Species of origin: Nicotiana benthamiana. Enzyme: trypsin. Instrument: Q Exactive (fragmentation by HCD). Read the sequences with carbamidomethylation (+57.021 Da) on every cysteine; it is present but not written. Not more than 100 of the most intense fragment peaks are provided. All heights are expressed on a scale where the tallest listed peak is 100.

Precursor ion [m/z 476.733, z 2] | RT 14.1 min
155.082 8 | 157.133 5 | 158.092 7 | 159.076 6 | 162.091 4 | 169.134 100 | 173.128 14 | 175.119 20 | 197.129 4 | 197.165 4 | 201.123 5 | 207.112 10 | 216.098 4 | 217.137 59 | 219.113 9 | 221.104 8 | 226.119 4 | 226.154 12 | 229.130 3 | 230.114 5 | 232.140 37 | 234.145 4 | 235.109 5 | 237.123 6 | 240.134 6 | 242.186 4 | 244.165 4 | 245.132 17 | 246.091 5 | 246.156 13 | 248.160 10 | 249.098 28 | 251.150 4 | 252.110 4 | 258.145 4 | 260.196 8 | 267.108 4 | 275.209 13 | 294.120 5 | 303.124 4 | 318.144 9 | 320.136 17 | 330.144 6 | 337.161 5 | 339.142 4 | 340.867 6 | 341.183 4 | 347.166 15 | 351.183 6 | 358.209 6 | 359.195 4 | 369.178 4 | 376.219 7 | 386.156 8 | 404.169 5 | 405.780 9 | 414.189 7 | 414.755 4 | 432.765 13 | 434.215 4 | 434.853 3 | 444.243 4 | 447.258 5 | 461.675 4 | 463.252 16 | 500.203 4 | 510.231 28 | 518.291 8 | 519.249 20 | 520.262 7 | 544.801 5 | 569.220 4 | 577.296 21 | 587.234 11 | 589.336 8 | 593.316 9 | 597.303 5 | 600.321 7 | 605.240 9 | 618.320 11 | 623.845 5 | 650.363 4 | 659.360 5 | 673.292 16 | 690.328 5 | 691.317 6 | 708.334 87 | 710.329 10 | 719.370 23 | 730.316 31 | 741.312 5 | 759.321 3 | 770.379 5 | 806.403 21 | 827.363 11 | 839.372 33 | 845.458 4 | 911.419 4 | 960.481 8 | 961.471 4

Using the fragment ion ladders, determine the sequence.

The precursor's neutral mass is 951.451 Da, given m/z 476.733 and charge 2+.

y series | from C-terminus | start H2O + H+ (19.018):
y2 248.160: +229.142 = perhaps K + T (order unknown)
y3 376.219: +128.059 = Q
y4 463.252: +87.033 = S
y5 577.296: +114.044 = N
y6 708.334: +131.038 = M
y7 839.372: +131.038 = M
Last y ion to MH+: 113.09 = L/I

These singly charged ions give only part of the sequence: LMMNSQ[gap 229.142]. L stands for leucine or isoleucine, which have the same mass.

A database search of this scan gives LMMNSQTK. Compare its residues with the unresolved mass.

- TK: calculated 229.143, observed 229.142
Total: 951.452 Da calculated, 951.451 Da from the precursor.

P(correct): 0.99
Peak annotations: 217.137 (a2), 245.132 (b2), 248.160 (y2), 330.144 (NSQ internal), 358.209 (y3-H2O), 359.195 (y3-NH3), 376.219 (y3), 463.252 (y4), 577.296 (y5), 690.328 (y6-H2O), 691.317 (y6-NH3), 708.334 (y6), 839.372 (y7)